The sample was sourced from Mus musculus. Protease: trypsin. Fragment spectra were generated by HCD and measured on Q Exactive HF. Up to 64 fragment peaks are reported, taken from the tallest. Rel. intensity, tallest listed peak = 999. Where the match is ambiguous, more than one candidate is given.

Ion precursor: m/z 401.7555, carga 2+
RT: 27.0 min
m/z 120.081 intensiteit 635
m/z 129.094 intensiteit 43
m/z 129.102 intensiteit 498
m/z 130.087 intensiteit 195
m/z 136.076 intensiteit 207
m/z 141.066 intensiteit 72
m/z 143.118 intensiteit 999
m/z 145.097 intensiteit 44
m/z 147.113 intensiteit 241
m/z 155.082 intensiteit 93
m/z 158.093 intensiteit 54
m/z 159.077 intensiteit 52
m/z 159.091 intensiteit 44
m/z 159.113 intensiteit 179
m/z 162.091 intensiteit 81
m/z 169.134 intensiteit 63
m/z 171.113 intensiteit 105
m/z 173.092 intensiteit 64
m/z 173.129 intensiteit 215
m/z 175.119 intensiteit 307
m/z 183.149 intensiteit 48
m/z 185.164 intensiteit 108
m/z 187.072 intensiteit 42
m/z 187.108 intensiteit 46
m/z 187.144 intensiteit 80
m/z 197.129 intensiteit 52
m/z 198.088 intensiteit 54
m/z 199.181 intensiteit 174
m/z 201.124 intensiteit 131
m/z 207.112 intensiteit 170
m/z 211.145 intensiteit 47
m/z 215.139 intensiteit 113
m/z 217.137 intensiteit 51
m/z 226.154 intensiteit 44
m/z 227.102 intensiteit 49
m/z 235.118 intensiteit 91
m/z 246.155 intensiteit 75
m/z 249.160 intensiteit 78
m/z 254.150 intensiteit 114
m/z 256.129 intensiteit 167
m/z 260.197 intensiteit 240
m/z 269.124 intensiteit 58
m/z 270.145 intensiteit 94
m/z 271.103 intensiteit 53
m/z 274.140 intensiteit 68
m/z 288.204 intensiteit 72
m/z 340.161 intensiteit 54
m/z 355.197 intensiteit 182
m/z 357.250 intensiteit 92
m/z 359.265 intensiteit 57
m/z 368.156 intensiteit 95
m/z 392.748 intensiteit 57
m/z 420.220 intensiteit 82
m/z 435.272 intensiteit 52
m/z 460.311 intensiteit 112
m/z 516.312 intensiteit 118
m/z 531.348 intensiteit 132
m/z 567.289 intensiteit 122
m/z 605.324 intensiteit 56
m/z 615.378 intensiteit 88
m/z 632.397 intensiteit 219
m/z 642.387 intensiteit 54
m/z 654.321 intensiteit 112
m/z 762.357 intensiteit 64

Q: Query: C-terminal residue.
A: K (lysine).

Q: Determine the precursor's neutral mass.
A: Neutral mass: 801.496 Da; formula: (m/z − 1.00728) × 2.

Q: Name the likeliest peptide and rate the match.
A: GLTATVLK (confident)

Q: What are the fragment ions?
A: 147.113 [y1 +K] | 260.197 [y2 +L] | 359.265 [y3 +V] | 460.311 [y4 +T] | 531.348 [y5 +A] | 632.397 [y6 +T] | 171.113 [b2 +GL] | 129.102 [y1-H2O] | 130.087 [y1-NH3] | 254.150 [b3-H2O] | 143.118 [a2] | 392.748 [prec-H2O^2] | 256.129 [internal TAT-H2O] | 274.140 [internal TAT]

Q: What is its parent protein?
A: Tricarboxylate transport protein, mitochondrial (Slc25a1, Q8JZU2), residues 183 to 190.

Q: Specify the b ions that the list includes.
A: b2.